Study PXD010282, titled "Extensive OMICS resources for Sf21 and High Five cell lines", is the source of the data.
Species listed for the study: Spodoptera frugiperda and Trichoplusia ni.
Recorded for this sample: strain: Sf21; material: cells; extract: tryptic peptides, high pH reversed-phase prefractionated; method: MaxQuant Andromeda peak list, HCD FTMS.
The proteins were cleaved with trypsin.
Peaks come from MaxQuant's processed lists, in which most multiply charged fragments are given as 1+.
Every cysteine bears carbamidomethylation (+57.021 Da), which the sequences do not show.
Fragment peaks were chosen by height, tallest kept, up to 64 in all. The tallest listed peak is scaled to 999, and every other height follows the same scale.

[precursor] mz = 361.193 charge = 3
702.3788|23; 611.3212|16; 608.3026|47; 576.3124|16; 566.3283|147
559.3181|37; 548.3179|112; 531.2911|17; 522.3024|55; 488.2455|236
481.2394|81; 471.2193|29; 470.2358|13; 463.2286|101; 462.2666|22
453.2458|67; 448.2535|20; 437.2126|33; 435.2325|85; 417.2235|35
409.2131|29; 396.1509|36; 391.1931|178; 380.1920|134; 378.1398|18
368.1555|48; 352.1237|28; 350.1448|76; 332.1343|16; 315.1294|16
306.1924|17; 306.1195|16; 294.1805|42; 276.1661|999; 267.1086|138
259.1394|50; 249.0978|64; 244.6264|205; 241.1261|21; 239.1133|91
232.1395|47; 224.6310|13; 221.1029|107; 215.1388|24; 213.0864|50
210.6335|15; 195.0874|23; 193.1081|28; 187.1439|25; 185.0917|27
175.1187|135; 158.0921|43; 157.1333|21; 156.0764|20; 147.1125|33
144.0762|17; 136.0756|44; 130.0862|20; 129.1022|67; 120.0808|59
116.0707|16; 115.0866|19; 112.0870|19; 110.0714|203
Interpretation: LEHTIPDTR - confident
Modified residues: none; Molecular formula: C46H76N14O16; Calculated monoisotopic mass: 1080.5564 Da; Explained intensity: 71%; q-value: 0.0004; From protein: Uncharacterized protein LOC118281166 (LOC118281166, A0A9R0E043); Order taken from the database: L1-H3
Explained peaks: 175.1187: y1 +R, 276.1661: y2 +T, 391.1931: y3 +D, 488.2455: y4 +P, 244.6264: y4^2+, 702.3788: y6 +TI, 380.1920: b3 +LEH, 481.2394: b4 +T, 241.1261: b4^2+, 158.0921: y1-NH3, 259.1394: y2-NH3, 470.2358: y4-H2O, 471.2193: y4-NH3, 463.2286: b4-H2O, 576.3124: b5-H2O, 215.1388: a2, 453.2458: a4, 185.0917: int. PD-CO, 213.0864: int. PD, 221.1029: int. HT-H2O, 239.1133: int. HT, 249.0978: int. EH-H2O, 267.1086: int. EH, 350.1448: int. EHT-H2O, 368.1555: int. EHT, 110.0714: imm H, 112.0870: imm R-NH3